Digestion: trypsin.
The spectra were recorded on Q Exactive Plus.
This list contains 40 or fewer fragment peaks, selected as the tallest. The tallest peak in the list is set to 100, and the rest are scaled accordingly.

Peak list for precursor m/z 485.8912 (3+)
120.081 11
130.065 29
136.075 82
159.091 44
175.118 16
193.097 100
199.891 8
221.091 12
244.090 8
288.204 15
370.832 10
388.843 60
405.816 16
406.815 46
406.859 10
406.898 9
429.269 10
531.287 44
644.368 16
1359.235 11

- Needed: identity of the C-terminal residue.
  The residue is arginine (R).

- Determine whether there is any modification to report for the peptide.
  Yes, it has oxidation on M6.

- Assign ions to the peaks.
  y(1)+ = 175.118; y(2)+ = 288.204; y(4)+ = 531.287; y(5)+ = 644.368; b(2)+ = 221.091; a(2)+ = 193.097; internal-NE = 244.090; imm(Y) = 136.075; imm(W) = 159.091

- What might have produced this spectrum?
  * GYEEWM(ox)LNEIR	98%